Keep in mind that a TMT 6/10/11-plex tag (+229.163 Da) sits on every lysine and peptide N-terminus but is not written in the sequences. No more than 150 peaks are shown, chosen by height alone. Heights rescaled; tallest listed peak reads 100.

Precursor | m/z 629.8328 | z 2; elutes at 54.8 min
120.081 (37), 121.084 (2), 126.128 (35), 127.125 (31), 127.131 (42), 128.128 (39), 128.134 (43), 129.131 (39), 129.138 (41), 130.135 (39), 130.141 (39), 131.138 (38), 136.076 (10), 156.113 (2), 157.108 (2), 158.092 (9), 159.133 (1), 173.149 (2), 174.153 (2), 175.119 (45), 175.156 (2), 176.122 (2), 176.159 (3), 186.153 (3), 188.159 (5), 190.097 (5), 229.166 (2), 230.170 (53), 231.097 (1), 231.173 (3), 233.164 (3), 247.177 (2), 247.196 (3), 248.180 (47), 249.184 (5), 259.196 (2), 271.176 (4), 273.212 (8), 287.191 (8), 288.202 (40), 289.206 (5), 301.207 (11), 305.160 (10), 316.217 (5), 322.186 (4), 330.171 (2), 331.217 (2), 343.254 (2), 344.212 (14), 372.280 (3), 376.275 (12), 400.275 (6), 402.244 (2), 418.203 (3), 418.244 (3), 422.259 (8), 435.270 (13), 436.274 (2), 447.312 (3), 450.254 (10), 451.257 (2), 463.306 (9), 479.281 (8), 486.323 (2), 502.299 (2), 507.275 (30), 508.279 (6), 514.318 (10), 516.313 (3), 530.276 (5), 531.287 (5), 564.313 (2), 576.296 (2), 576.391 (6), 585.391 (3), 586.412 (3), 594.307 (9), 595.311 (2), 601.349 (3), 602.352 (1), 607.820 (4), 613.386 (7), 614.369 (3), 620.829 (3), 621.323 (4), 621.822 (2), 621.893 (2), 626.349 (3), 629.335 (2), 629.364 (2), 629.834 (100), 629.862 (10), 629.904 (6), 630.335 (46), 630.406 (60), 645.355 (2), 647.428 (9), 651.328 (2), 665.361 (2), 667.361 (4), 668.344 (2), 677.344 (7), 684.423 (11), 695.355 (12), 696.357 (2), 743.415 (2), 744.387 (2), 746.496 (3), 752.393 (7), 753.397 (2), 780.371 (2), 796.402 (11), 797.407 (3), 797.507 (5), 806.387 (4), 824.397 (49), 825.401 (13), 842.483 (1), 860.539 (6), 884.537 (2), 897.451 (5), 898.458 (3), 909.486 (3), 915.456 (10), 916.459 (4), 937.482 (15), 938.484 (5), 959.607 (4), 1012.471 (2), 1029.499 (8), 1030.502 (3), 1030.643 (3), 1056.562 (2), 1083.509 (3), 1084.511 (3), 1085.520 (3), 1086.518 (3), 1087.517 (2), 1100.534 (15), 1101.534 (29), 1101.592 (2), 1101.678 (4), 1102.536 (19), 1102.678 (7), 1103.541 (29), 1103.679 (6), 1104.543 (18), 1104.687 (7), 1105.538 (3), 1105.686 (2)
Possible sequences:
* NYSTELFR - 99%
Modified residues: only the fixed ones
Bond coverage: 7 of 7
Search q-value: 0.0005
Neutral mass: 1257.651 Da
Residues the ladder does not order: none
Labelled peaks: 120.081 -> immonium F; 121.084 -> immonium F iso1; 126.128 -> reporter; 127.125 -> reporter; 127.131 -> reporter; 128.128 -> reporter; 128.134 -> reporter; 129.131 -> reporter; 129.138 -> reporter; 130.135 -> reporter; 130.141 -> reporter; 131.138 -> reporter; 136.076 -> immonium Y; 157.108 -> y1-H2O; 158.092 -> y1-NH3; 175.119 -> y1; 176.122 -> y1 iso1; 230.170 -> tag ion; 231.173 -> tag ion iso1; 305.160 -> y2-NH3; 316.217 -> a1; 322.186 -> y2; 344.212 -> b1; 418.244 -> y3-NH3; 435.270 -> y3; 436.274 -> y3 iso1; 479.281 -> a2; 507.275 -> b2; 508.279 -> b2 iso1; 564.313 -> y4; 576.296 -> b3-H2O; 594.307 -> b3; 595.311 -> b3 iso1; 620.829 -> parent-H2O²⁺; 621.323 -> parent-NH3²⁺; 621.822 -> parent-NH3²⁺ iso1; 629.834 -> parent²⁺; 630.335 -> parent²⁺ iso1; 665.361 -> y5; 667.361 -> a4; 677.344 -> b4-H2O; 695.355 -> b4; 696.357 -> b4 iso1; 752.393 -> y6; 753.397 -> y6 iso1; 796.402 -> a5; 797.407 -> a5 iso1; 806.387 -> b5-H2O; 824.397 -> b5; 825.401 -> b5 iso1; 897.451 -> y7-H2O; 898.458 -> y7-H2O iso1; 909.486 -> a6; 915.456 -> y7; 916.459 -> y7 iso1; 937.482 -> b6; 938.484 -> b6 iso1

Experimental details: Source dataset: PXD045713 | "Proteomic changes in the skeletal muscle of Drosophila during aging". The material is from Drosophila melanogaster. The sample: run type: fraction series; strain: w1118; material: thorax (skeletal muscle), male; mixed conditions: age 1 week and 8 weeks; fraction: 2. The digesting enzyme was trypsin. Spectra were acquired by HCD fragmentation; the instrument was Orbitrap Fusion.